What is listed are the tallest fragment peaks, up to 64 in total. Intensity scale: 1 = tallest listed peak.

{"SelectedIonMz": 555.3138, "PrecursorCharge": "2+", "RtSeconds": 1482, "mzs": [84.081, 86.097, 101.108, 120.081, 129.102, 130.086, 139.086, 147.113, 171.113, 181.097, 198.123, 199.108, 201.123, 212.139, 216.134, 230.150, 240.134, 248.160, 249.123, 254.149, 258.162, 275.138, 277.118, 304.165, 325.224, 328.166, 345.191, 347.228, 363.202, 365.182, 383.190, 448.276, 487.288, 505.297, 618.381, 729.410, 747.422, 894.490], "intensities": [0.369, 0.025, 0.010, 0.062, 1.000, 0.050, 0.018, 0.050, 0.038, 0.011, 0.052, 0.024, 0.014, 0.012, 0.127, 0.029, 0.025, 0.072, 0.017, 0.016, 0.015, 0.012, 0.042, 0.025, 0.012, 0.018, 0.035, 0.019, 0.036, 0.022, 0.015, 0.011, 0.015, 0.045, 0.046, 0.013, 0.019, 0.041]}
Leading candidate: SKFEIGTVTK
Reliability: very strong
Theoretical neutral mass: 1108.6128 Da
Precursor error: +0.2 ppm
Bond coverage: 8 of 9
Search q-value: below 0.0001
Protein match: General stress protein 13 (yugI, A0A0B6ANP4)
Order taken from the database: S1-K2
Ion assignments: 84.08 K-NH3 immonium | 86.10 L/I immonium | 101.11 K immonium | 120.08 F immonium | 129.10 y1-H2O | 130.09 y1-NH3 | 147.11 y1 | 198.12 b2-H2O | 199.11 b2-NH3 | 216.13 b2 | 230.15 y2-H2O | 248.16 y2 | 345.19 b3-H2O | 347.23 y3 | 363.20 b3 | 448.28 y4 | 487.29 y5-H2O | 505.30 y5 | 618.38 y6 | 729.41 y7-H2O | 747.42 y7 | 894.49 y8

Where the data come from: Source organism: Priestia megaterium NBRC 15308 = ATCC 14581. The sample was digested using trypsin. Note that the instrument was Q Exactive.